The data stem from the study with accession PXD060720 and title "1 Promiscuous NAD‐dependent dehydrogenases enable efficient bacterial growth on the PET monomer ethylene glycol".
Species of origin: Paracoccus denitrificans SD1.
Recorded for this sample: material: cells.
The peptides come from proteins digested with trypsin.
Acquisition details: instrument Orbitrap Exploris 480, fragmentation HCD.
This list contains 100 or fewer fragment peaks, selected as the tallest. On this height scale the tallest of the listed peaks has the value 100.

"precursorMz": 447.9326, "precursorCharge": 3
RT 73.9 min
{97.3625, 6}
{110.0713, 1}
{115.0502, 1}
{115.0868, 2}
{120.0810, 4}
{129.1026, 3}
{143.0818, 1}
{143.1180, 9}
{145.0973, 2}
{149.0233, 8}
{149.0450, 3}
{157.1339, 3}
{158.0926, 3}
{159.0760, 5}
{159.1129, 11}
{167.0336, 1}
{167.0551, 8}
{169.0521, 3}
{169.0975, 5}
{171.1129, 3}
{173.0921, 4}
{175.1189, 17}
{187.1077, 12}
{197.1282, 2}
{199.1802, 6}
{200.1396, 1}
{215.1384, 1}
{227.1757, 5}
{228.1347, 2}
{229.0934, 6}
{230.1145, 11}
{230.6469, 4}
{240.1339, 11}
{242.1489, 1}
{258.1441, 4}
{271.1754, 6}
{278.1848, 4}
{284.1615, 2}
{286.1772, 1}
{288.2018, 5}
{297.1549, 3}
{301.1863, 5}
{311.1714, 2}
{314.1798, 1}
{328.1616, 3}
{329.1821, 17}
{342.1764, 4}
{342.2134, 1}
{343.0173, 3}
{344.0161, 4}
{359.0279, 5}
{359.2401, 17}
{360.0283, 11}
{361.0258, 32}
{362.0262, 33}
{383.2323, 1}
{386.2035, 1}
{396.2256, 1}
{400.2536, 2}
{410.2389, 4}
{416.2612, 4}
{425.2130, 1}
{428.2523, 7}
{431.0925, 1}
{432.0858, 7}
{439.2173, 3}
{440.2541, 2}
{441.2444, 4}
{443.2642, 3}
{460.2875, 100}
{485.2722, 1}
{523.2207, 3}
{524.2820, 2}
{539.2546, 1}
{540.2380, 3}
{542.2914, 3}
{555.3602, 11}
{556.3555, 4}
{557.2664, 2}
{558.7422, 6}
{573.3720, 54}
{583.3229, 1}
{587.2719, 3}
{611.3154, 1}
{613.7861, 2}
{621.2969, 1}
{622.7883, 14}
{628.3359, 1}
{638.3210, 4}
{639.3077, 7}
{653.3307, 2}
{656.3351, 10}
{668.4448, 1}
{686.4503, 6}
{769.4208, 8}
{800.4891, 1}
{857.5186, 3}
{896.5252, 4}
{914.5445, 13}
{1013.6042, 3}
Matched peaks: 175.1189 [y_1] | 288.2018 [y_2] | 359.2401 [y_3] | 460.2875 [y_4] | 230.6469 [y_4^2] | 573.3720 [y_5] | 686.4503 [y_6] | 857.5186 [y_8] | 914.5445 [y_9] | 1013.6042 [y_10] | 187.1077 [b_2] | 258.1441 [b_3] | 329.1821 [b_4] | 428.2523 [b_5] | 485.2722 [b_6] | 542.2914 [b_7] | 656.3351 [b_8] | 769.4208 [b_9] | 158.0926 [y_1-NH3] | 271.1754 [y_2-NH3] | 342.2134 [y_3-NH3] | 443.2642 [y_4-NH3] | 555.3602 [y_5-H2O] | 278.1848 [y_5-H2O^2] | 668.4448 [y_6-H2O] | 896.5252 [y_9-H2O] | 169.0975 [b_2-H2O] | 240.1339 [b_3-H2O] | 311.1714 [b_4-H2O] | 410.2389 [b_5-H2O] | 524.2820 [b_7-H2O] | 638.3210 [b_8-H2O] | 639.3077 [b_8-NH3] | 159.1129 [a_2] | 301.1863 [a_4] | 400.2536 [a_5] | 115.0502 [internal-GG] | 115.0868 [internal-AA-CO] | 143.0818 [internal-AA] | 143.1180 [internal-AV-CO] | 145.0973 [internal-TA-CO] | 159.0760 [internal-SA] | 171.1129 [internal-AV] | 173.0921 [internal-TA] | 197.1282 [internal-LT-H2O] | 199.1802 [internal-LL-CO] | 200.1396 [internal-NL-CO] | 215.1384 [internal-LT] | 227.1757 [internal-LL] | 228.1347 [internal-NL] | 229.0934 [internal-GGN] | 230.1145 [internal-SAA] | 242.1489 [internal-AAV] | 286.1772 [internal-LTA] | 328.1616 [internal-VGGN] | 342.1764 [internal-GGNL]
Proposed sequence: VSAAVGGNLLTALR (high, 99%)
Mods: none
Elemental formula: C58H104N18O18
Theoretical neutral mass: 1340.7776 Da
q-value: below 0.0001
Precursor neutral mass: 1340.776 Da
Order not fixed by the main ion series: V1-S2